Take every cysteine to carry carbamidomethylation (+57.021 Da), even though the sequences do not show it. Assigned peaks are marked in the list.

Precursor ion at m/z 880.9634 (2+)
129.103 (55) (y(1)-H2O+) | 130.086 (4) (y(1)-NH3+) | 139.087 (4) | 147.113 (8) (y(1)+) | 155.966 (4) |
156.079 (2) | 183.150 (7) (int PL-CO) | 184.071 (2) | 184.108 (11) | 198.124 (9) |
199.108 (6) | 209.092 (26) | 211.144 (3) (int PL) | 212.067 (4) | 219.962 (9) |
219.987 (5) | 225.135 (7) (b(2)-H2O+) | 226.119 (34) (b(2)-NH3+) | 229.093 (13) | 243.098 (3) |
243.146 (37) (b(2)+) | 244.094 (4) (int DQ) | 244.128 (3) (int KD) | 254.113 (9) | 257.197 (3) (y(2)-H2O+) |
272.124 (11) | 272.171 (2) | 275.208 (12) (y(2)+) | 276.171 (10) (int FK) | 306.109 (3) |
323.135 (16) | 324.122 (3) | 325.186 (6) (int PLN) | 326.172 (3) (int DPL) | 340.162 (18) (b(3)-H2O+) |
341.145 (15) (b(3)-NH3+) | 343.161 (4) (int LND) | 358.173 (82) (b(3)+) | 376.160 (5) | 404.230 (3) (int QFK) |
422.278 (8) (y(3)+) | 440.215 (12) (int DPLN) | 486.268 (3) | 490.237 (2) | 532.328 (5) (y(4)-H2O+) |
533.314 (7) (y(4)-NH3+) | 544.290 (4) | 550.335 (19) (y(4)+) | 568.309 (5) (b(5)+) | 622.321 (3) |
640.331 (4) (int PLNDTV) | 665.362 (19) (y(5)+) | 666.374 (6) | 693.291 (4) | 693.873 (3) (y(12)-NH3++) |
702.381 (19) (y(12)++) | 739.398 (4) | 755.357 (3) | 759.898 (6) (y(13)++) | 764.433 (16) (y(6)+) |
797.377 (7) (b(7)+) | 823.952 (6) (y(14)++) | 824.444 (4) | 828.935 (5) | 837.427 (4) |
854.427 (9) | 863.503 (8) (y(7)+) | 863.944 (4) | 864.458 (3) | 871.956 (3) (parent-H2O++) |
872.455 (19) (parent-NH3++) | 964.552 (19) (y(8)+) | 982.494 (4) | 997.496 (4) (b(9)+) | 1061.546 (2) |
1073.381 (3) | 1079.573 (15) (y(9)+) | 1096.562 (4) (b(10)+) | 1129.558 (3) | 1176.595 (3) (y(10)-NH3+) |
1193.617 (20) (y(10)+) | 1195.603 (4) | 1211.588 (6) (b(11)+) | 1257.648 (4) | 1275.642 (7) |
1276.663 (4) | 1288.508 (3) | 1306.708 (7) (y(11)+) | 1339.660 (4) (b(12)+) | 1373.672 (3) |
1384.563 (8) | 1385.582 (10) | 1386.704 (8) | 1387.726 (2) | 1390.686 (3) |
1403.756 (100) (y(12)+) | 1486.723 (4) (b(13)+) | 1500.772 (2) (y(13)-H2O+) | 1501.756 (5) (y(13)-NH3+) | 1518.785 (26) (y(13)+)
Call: NKDPLNDTVVDQFKK (prob. 0.99)
Elemental formula: C77H125N21O26 | Calculated monoisotopic mass: 1759.9105 Da | Explained intensity: 72% | Residues whose order the peaks leave open: none

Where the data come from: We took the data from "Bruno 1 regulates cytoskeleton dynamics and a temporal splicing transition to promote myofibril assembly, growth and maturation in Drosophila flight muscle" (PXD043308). This one is from Drosophila melanogaster. The digestion used trypsin. Fragmentation was carried out by HCD, with Q Exactive HF as the instrument.